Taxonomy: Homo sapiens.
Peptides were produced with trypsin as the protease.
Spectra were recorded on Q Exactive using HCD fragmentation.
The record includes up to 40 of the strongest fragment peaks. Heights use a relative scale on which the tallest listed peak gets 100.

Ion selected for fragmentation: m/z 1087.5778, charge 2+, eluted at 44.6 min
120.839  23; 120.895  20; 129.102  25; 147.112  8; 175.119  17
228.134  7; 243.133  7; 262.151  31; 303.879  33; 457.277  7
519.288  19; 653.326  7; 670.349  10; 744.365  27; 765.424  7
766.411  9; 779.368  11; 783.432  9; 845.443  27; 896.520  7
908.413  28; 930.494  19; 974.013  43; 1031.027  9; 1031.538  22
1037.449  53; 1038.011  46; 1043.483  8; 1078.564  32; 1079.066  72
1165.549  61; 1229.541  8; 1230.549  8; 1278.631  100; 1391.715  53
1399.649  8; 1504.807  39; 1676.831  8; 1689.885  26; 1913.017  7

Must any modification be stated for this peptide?
No, nothing to report.

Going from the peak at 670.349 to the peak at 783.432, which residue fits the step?
The gap is 113.083, which matches leucine or isoleucine (L/I), residue mass 113.084.

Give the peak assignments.
175.119 y1, 262.151 y2, 519.288 y4, 779.368 y6, 908.413 y7, 1037.449 y8, 1165.549 y9, 1278.631 y10, 1391.715 y11, 1504.807 y12, 1689.885 y14, 845.443 y14^2, 930.494 y16^2, 974.013 y17^2, 1031.027 y18^2, 228.134 b2, 670.349 b7, 783.432 b8, 896.520 b9, 1913.017 b17, 653.326 b7-NH3, 765.424 b8-H2O, 766.411 b8-NH3, 1078.564 prec-H2O^2, 1079.066 prec-NH3^2

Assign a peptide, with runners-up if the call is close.
- LNSGLGQLILKEEMEKESR (almost certain, 99%)

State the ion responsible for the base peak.
Peak m/z 1278.631 -> y10: the last 10 residues (LKEEMEKESR), charge 1+.

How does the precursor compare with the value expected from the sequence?
Calculated m/z 1087.5779 implies an error of -0.1 ppm.